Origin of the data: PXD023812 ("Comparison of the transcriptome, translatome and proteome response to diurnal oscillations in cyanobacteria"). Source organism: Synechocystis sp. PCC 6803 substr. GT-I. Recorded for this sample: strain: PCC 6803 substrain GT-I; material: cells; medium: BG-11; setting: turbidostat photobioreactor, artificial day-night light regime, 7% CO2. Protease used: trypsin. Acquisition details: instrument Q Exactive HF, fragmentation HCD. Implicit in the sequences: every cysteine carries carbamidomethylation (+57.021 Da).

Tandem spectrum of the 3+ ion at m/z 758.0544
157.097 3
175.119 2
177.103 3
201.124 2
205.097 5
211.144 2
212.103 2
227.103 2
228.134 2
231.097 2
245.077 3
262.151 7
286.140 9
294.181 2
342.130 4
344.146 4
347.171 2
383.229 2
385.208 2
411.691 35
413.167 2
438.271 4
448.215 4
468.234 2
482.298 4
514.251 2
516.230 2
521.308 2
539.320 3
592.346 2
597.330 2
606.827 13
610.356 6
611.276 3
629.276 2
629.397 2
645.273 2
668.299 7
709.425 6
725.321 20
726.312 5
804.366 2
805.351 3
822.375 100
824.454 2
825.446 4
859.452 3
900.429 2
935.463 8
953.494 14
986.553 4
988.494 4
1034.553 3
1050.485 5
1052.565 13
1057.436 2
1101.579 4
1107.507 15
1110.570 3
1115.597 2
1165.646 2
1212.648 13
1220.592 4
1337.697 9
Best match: VGAPLTAVDEVLGDLPGGYGESR
P(correct): 0.99
Alternatives: -
Elemental formula: C99H158N26O35 | Calculated mass: 2271.1383 Da | Precursor error: +1.4 ppm | Bond coverage: 19 of 22 | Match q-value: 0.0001 | From protein: Sll0185 protein (sll0185, Q55770) | Taxon: Synechocystis sp. | Observed mass: 2271.141 Da
Fragment matches: 157.097 (b2), 175.119 (y1), 211.144 (int. PL), 212.103 (int. PGG), 228.134 (b3), 245.077 (int. DE), 262.151 (y2), 286.140 (int. AVD), 344.146 (int. VDE), 383.229 (int. APLT), 385.208 (int. VLGD), 411.691 (y8^2), 438.271 (b5), 448.215 (y4), 468.234 (y9^2), 482.298 (int. PLTAV), 521.308 (b6-H2O), 539.320 (b6), 592.346 (b7-H2O), 610.356 (b7), 611.276 (y5), 668.299 (y6), 709.425 (b8), 725.321 (y7), 804.366 (y8-H2O), 805.351 (y8-NH3), 822.375 (y8), 824.454 (b9), 935.463 (y9), 953.494 (b10), 1034.553 (b11-H2O), 1050.485 (y10), 1052.565 (b11), 1107.507 (y11), 1165.646 (b12), 1220.592 (y12), 1337.697 (b14)